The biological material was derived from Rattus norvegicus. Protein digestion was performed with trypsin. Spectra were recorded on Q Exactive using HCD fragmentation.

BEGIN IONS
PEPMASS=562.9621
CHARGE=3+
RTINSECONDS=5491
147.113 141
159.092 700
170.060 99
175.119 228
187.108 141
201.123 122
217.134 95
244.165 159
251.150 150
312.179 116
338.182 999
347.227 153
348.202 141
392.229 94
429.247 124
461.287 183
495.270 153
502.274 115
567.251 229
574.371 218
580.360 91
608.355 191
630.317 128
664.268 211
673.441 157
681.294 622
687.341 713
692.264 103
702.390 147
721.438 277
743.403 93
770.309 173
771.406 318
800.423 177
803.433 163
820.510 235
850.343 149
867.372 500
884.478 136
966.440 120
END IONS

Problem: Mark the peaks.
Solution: 175.119 = y1+ | 338.182 = y2+ | 567.251 = y4+ | 681.294 = y5+ | 867.372 = y6+ | 966.440 = y7+ | 495.270 = b4+ | 608.355 = b5+ | 721.438 = b6+ | 820.510 = b7+ | 664.268 = y5-NH3+ | 850.343 = y6-NH3+ | 217.134 = a2+ | 580.360 = a5+ | 251.150 = LH internal | 348.202 = PLH internal | 461.287 = PLHL internal | 574.371 = PLHLL internal | 673.441 = PLHLLV internal | 159.092 = imm. W

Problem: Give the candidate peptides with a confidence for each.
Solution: FPLHLLVWNNDYR
Certainty: high, 99%

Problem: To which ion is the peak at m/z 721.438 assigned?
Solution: m/z 721.438 is labelled b6+, which refers to the first 6 residues (FPLHLL), charge 1+.

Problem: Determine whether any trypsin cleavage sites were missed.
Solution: Count: 0.

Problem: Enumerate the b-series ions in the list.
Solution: b4, b5, b6 and b7.

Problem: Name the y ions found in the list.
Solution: y1, y2, y4, y5, y6 and y7.